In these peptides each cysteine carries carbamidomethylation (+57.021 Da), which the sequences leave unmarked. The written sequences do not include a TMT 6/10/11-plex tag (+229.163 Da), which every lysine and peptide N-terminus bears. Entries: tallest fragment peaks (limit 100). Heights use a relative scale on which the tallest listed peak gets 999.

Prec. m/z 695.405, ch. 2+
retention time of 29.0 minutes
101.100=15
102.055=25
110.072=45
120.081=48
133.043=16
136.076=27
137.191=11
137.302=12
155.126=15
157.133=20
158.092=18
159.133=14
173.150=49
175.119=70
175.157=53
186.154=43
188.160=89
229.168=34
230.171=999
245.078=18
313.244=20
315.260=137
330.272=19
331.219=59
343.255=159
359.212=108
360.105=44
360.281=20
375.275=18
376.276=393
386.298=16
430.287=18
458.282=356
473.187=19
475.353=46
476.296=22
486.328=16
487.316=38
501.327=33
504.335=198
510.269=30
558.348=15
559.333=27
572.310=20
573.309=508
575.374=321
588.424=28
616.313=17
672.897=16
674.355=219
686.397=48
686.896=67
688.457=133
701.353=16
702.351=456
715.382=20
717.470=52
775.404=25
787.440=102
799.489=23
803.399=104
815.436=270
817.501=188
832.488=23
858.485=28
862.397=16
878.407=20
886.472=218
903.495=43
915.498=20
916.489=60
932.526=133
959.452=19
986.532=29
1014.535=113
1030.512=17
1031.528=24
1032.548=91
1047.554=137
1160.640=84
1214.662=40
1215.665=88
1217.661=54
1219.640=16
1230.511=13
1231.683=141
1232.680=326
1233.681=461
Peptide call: LDDEIAQK, confident
Theoretical neutral mass: 1388.7917 Da; Share of listed intensity explained: 62%; Bonds covered: 7 of 7; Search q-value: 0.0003; Protein: Myosin-11 (MYH11, P35749); Position in protein: 1099-1106; Organism: Homo sapiens; Observed mass: 1388.795 Da; Order not shown by the fragments: none
Peaks accounted for: y(1) 376.276, y(2) 504.335, y(3) 575.374, y(4) 688.457, y(5) 817.501, y(6) 932.526, y(7) 1047.554, b(1) 343.255, b(2) 458.282, b(3) 573.309, b(4) 702.351, b(5) 815.436, b(6) 886.472, b(7) 1014.535, y(2)-H2O 486.328, y(3)-NH3 558.348, y(5)-H2O 799.489, y(6)-NH3 915.498, a(1) 315.260, a(2) 430.287, a(5) 787.440, a(7) 986.532, prec-H2O++ 686.397, prec-NH3++ 686.896, int. DE 245.078, int. DDE 360.105, int. DDEI 473.187, immonium E 102.055, cleaved tag 230.171
Probably co-isolated: EVTDEIVK/2 at m/z 695.92, with b(3) 559.333, b(4) 674.355, y(4) 717.470, b(5) 803.399, b(6) 916.489

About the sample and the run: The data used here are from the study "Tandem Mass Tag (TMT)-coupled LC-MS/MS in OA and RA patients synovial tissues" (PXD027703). The sample was prepared from Homo sapiens. Sample conditions: run type: fraction series; material: synovial tissue; mixed groups: rheumatoid arthritis pools and osteoarthritis pools; extract: high pH reversed-phase peptide fraction. The proteins were cleaved with trypsin. The measurements used Q Exactive as the mass spectrometer and HCD for fragmentation.